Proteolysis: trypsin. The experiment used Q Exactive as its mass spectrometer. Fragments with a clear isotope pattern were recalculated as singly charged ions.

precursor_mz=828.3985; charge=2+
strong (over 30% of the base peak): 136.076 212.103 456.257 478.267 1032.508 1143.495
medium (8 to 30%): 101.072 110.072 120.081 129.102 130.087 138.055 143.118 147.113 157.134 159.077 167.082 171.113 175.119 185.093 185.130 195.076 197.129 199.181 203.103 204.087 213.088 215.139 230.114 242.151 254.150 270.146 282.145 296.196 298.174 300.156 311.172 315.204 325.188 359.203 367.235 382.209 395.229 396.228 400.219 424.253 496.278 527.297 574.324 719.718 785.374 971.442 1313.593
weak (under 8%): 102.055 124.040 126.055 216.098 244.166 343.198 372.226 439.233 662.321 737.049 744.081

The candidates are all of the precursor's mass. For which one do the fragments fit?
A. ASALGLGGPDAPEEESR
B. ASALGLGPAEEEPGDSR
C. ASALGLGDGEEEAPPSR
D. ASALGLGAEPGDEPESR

Chosen: C (ASALGLGDGEEEAPPSR).

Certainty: high
Explained peaks:
* 456.257 = y4+
* 212.103 = b3-H2O+
* 1143.495 = y11+
* 971.442 = y9+
* 1313.593 = y13+
* 175.119 = y1+
* 230.114 = b3+
* 527.297 = y5+
* 282.145 = internal PPS
* 785.374 = y7+
* 157.134 = internal AL-CO
* 359.203 = y3+
* 185.093 = internal PS
* 185.130 = internal AL
* 167.082 = internal PS-H2O
* 242.151 = internal ALG
* 325.188 = b4-H2O+
* 400.219 = b5+
* 171.113 = internal LG
* 143.118 = internal LG-CO
* 382.209 = b5-H2O+
* 159.077 = b2+
* 315.204 = a4+
* 102.055 = imm. E
* 439.233 = y4-NH3+
* 343.198 = b4+
* 372.226 = a5+